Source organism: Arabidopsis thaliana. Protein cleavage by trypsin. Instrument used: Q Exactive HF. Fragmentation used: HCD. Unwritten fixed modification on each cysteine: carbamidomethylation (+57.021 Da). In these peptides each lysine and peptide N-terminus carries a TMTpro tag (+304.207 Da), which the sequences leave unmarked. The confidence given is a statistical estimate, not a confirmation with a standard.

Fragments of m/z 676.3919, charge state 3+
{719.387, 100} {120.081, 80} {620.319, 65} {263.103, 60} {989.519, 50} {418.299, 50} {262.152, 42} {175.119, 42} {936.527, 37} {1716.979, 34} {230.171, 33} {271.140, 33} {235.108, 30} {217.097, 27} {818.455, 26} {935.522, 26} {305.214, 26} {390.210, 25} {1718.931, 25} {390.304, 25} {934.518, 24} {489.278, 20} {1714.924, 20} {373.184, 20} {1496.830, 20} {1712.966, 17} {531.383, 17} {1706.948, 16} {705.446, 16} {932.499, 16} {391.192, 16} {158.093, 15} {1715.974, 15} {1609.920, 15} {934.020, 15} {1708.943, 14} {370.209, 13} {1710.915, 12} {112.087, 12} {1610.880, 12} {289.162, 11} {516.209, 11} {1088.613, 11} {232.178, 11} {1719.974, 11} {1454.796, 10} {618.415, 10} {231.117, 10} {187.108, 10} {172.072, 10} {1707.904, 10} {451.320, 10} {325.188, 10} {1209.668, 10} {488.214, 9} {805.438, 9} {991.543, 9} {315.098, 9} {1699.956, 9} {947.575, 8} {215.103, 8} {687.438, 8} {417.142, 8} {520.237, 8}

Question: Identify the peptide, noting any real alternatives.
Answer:
1. IISSIEQKEESR	0.99

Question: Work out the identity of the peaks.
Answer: 112.087 is imm R-NH3, 158.093 is y(1)-NH3, 175.119 is y(1), 262.152 is y(2), 305.214 is intact tag, 373.184 is y(3)-H2O, 390.304 is a(1), 391.192 is y(3), 418.299 is b(1), 520.237 is y(4), 531.383 is b(2), 618.415 is b(3), 687.438 is b(4)-H2O, 705.446 is b(4), 805.438 is y(11)++, 947.575 is b(6)

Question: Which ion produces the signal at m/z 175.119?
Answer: What appears at m/z 175.119 is y(1), namely the last residue (R), charge 1+.

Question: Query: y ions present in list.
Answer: y1, y2, y3, y4 and y11.